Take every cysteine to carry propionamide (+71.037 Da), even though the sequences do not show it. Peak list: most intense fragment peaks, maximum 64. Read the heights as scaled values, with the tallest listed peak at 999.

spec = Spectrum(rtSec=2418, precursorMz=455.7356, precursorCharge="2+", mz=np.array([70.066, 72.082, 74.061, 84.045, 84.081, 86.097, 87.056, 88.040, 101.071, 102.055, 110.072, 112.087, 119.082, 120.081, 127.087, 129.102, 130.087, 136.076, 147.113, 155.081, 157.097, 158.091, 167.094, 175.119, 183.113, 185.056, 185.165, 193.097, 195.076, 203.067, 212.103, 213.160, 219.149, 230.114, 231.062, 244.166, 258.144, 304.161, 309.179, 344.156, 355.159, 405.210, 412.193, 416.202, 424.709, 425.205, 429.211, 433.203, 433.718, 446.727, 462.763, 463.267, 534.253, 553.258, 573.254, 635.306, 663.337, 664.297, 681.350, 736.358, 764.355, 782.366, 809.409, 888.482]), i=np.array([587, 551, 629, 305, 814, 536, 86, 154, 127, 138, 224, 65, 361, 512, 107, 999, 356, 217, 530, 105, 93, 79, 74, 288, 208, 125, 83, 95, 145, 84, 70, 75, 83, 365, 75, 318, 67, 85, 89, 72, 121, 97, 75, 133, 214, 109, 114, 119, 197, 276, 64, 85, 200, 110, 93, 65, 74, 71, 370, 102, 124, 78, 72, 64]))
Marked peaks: 147.113 y1, 355.159 y3, 681.350 y6, 809.409 y7, 405.210 y7^2+, 230.114 b2, 344.156 b3, 764.355 b7, 129.102 y1-18, 130.087 y1-17, 212.103 b2-18, 74.061 a1, 736.358 a7, 446.727 p-18^2+, 72.082 imm V, 84.045 imm Q-17, 84.081 imm K-17, 86.097 imm L/I, 87.056 imm N, 101.071 imm Q
Sequence: TQNVLGEK, carrying a sodium ion in place of a proton (+21.982 Da) at an undetermined site (prob. 90%)
Source protein: Small ribosomal subunit protein uS3 (RPS3, P23396)

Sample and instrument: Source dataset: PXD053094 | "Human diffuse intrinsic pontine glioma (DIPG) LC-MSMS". The biological material was derived from Homo sapiens. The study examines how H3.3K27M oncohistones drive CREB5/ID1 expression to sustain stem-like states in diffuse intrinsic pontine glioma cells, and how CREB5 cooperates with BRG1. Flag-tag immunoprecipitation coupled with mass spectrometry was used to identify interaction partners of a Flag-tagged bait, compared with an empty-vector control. Sample details: material: anti-Flag immunoprecipitate from whole-cell lysate; extract: Flag affinity pull-down, SDS-PAGE gel bands. The proteins had been digested by trypsin. The measurements used Q Exactive HF as the mass spectrometer and HCD for fragmentation.